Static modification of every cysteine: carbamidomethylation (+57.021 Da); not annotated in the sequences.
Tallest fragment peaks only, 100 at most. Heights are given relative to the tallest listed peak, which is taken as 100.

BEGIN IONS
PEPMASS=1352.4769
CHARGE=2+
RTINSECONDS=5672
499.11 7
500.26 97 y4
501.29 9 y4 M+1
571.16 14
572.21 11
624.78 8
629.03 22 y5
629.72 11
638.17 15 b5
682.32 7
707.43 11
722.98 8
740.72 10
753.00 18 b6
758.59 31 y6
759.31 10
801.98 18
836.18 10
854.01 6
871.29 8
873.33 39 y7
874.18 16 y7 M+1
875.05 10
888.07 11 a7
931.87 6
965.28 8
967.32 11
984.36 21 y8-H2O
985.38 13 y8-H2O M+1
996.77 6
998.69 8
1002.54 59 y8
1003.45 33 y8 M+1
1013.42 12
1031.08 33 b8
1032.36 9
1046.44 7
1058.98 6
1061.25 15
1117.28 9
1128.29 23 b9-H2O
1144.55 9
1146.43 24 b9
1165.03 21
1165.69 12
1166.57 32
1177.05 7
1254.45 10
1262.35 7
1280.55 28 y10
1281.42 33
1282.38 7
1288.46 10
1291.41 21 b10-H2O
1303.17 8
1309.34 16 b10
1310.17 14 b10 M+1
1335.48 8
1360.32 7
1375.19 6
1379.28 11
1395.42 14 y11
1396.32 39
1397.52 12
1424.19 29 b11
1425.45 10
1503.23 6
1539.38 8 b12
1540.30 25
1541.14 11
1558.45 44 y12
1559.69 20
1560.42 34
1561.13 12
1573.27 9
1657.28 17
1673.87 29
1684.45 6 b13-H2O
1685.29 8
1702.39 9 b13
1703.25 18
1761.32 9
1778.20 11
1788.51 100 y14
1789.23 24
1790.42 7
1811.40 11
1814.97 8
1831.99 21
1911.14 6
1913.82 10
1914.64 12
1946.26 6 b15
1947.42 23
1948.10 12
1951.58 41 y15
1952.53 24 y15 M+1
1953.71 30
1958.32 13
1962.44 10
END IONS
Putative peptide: YEDDDDYDDYDDYEDEEPMPR, 0.99
Modifications: none
Elemental formula: C113H146N24O52S
Precursor mass error: +5.7 ppm
Share of listed intensity explained: 48%
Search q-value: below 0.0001
Protein match: Penicillin-binding protein 1B (mrcB, P02919)
Location: 28-48
Observed mass: 2702.939 Da
Order taken from the database: Y1-D5, P18-R21

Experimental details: The sample was sourced from Escherichia coli. Conditions of this sample: material: cells. Digest: trypsin. Fragmentation was carried out by CID, with LTQ Orbitrap Elite as the instrument. MS2 resolution: low (0.5 m/z tolerance).